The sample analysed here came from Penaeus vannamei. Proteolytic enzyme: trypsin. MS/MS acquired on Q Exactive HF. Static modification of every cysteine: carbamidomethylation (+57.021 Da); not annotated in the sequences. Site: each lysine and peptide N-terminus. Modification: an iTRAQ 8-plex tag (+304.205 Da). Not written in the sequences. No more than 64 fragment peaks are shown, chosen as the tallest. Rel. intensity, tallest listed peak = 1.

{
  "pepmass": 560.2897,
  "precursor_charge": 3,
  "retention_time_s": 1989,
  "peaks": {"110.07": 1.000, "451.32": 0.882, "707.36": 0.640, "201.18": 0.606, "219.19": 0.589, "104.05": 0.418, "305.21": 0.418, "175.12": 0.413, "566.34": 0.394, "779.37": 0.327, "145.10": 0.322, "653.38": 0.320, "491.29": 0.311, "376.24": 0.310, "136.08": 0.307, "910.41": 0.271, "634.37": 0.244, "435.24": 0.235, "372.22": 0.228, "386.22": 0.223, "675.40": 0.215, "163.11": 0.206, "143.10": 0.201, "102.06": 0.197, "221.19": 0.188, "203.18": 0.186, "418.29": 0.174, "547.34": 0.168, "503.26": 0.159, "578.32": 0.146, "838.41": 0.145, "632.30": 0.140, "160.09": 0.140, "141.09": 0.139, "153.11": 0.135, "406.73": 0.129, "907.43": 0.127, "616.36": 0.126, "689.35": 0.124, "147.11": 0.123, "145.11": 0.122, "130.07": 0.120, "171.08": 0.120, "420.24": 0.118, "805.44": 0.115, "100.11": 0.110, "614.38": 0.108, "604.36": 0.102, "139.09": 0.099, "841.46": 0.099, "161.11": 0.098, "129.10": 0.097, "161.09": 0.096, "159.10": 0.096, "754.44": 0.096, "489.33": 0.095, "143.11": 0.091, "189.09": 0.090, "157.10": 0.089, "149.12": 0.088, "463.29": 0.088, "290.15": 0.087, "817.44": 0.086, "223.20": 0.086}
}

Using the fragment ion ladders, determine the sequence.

Precursor m/z 560.2897 at 3+ works out to 1677.847 Da neutral mass.

y series read C-terminus first; origin at water plus a proton (19.018):
y1 451.32: +432.30 = K(+304.21)
y2 566.34: +115.02 = D
y3 653.38: +87.04 = S
y5 841.46: +188.08 = a gap, perhaps G + M, or S + T
Delta mass, final y ion to intact peptide (MH+): 837.39 = unidentified residues

Take a proton (1.007) as the start and read the b series from the N-terminus:
b1 491.29: +490.28 = W with the terminal +304.21
b2 578.32: +87.03 = S
b3 707.36: +129.04 = E
b4 838.41: +131.05 = M

Sequence with mass gaps: WSEM<188.08>SDK.

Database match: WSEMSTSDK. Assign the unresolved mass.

188.08 Da is ST, whose residues add up to 188.080.
Total: 1677.849 Da calculated, 1677.847 Da from the precursor.

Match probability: 99%
Assignments:
102.06  imm(E)
104.05  imm(M)
451.32  y1
463.29  a1
491.29  b1
566.34  y2
578.32  b2
653.38  y3
689.35  b3-H2O
707.36  b3
838.41  b4
841.46  y5
907.43  b5-H2O
Likely interfering peptide: IESHMFEAQER, 3+, precursor 560.95. Ions: y1 175.12, y4 503.26, b2 547.34, y5 632.30, b3 634.37, y6 779.37, y7 910.41